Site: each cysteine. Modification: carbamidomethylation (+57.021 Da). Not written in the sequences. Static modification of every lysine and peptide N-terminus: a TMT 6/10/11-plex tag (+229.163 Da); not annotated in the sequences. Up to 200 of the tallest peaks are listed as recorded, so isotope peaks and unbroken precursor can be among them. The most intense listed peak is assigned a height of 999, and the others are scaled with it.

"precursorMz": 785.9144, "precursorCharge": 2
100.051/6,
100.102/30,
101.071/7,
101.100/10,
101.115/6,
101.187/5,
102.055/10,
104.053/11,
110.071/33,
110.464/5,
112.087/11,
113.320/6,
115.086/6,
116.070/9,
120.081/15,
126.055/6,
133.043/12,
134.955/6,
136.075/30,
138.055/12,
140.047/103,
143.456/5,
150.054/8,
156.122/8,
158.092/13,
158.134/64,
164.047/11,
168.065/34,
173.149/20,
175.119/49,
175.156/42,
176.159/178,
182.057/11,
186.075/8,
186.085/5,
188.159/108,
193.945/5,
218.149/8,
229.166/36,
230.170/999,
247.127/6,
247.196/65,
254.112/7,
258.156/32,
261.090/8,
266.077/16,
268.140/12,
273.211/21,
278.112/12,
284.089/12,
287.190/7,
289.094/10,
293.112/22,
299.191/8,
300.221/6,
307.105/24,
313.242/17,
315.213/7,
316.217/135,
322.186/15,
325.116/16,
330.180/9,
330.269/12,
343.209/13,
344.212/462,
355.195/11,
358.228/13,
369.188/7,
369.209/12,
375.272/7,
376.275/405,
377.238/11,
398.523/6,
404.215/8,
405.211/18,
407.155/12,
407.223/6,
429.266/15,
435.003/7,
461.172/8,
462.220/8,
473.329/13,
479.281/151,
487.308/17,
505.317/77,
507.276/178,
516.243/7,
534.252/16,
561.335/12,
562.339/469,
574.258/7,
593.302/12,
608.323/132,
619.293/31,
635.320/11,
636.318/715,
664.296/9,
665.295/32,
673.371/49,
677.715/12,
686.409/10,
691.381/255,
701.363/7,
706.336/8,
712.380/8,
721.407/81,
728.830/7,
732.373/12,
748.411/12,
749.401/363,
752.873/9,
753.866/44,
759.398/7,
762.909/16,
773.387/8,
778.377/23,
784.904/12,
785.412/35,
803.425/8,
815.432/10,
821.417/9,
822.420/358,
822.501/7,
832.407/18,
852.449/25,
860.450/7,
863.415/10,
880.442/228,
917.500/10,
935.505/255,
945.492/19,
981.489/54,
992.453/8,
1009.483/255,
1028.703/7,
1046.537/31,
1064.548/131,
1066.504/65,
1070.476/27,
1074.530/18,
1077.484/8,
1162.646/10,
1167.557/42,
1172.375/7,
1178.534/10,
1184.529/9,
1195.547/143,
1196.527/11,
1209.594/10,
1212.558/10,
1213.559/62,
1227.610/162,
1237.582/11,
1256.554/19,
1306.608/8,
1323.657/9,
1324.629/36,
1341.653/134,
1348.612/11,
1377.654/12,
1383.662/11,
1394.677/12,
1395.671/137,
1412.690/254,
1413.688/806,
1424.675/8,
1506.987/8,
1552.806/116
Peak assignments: 376.275 is y1, 505.317 is y2, 562.339 is y3, 691.381 is y4, 822.420 is y5, 935.505 is y6, 1064.548 is y7, 1227.610 is y8, 344.212 is b1, 507.276 is b2, 636.318 is b3, 749.401 is b4, 880.442 is b5, 1009.483 is b6, 1066.504 is b7, 1195.547 is b8, 487.308 is y2-H2O, 673.371 is y4-H2O, 917.500 is y6-H2O, 1046.537 is y7-H2O, 1209.594 is y8-H2O, 619.293 is b3-NH3, 732.373 is b4-NH3, 863.415 is b5-NH3, 992.453 is b6-NH3, 316.217 is a1, 479.281 is a2, 608.323 is a3, 721.407 is a4, 852.449 is a5, 981.489 is a6, 1167.557 is a8, 261.090 is int ME, 293.112 is int YE, 102.055 is E immonium, 104.053 is M immonium, 136.075 is Y immonium, 230.170 is tag ion
Peptide matches:
1) NYEIMEGEK: very high
Modifications: only the fixed ones
Elemental formula: C63[13C]8H113N13[15N]2O22S
Calculated mass: 1569.8114 Da
Explained intensity: 64%
Cleavages seen: 8 of 8
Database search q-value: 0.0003
Neutral mass: 1569.814 Da
Order not shown by the fragments: none

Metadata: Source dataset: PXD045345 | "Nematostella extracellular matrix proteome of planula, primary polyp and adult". Species of origin: Nematostella vectensis. Experimental condition: material: decellularized mesoglea (extracellular matrix). Digestion: trypsin. Instrument: Q Exactive.